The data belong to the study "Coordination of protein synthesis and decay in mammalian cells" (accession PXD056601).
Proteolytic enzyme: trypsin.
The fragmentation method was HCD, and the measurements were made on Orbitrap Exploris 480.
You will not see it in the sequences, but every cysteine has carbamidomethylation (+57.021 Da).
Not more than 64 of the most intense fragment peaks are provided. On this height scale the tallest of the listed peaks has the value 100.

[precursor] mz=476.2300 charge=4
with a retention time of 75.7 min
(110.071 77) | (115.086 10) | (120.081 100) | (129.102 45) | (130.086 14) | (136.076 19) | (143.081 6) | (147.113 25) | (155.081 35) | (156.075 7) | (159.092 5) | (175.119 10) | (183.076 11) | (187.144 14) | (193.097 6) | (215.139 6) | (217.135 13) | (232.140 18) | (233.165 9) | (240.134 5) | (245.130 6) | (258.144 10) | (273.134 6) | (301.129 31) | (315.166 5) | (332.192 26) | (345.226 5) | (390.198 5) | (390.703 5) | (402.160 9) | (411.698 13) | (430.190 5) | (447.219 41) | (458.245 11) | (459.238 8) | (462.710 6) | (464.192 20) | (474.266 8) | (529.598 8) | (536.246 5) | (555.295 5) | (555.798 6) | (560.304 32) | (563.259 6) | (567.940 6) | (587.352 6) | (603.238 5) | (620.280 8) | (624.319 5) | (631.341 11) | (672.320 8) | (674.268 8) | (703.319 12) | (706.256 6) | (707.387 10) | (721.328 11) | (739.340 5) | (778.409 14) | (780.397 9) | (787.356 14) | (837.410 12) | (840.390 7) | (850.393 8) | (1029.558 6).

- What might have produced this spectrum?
  EADSREDAIHFLQNEK (confidence 0.99)

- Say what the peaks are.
  110.071 immonium H, 120.081 immonium F, 129.102 y1-18, 130.086 y1-17, 147.113 y1, 183.076 b2-18, 258.144 y2-18, 390.198 y3, 402.160 b7^2+, 529.598 y13^3+, 567.940 y14^3+, 631.341 y5, 778.409 y6
Likely also present: YHYVGTFLDGQK/3 at m/z 476.57, with 301.129 b2, 332.192 y3, 447.219 y4, 464.192 b3, 560.304 y5, 563.259 b4, 620.280 b5, 721.328 b6